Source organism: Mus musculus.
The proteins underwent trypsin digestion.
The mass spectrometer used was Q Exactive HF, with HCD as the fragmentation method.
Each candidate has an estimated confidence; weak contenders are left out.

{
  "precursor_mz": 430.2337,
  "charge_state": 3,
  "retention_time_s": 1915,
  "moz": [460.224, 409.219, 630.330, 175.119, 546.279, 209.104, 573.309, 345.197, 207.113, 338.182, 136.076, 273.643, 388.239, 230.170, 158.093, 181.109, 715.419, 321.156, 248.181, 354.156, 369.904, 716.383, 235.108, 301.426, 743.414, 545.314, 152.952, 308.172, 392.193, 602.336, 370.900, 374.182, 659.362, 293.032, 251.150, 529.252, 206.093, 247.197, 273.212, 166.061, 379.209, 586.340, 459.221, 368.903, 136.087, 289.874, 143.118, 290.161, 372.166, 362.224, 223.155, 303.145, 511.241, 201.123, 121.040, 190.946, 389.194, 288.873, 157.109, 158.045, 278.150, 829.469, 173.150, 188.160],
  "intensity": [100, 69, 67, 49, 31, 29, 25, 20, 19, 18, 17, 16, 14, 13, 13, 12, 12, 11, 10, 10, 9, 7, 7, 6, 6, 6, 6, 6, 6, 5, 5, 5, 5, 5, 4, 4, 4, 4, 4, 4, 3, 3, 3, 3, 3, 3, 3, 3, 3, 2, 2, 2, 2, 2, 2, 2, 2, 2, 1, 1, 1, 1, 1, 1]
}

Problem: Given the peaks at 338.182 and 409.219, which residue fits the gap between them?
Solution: gap=71.037; residue=alanine (A); residue mass=71.037

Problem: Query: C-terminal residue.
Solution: R, arginine.

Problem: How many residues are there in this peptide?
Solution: Residues: 9.

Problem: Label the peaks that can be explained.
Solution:
| m/z | ion |
|---|---|
| 175.119 | y1 |
| 338.182 | y2 |
| 409.219 | y3 |
| 546.279 | y4 |
| 273.643 | y4^2+ |
| 659.362 | y5 |
| 716.383 | y6 |
| 829.469 | y7 |
| 345.197 | b1 |
| 460.224 | b2 |
| 573.309 | b3 |
| 630.330 | b4 |
| 743.414 | b5 |
| 157.109 | y1-H2O |
| 158.093 | y1-NH3 |
| 321.156 | y2-NH3 |
| 392.193 | y3-NH3 |
| 529.252 | y4-NH3 |
| 545.314 | a3 |
| 602.336 | a4 |
| 715.419 | a5 |
| 181.109 | HA-CO internal |
| 207.113 | AY-CO internal |
| 209.104 | HA internal |
| 223.155 | LH-CO internal |
| 235.108 | AY internal |
| 251.150 | LH internal |
| 308.172 | GLH internal |
| 372.166 | HAY internal |
| 379.209 | GLHA internal |
| 136.076 | Imm-Y |
| 230.170 | cleaved tag |

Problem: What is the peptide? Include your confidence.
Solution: (tmt)-DDLGLHAYR 0.99

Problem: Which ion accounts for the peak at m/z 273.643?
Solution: m/z 273.643 represents y4^2+, namely the last 4 residues (HAYR), charge 2+.

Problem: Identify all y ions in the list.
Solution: y1, y2, y3, y4, y5, y6 and y7.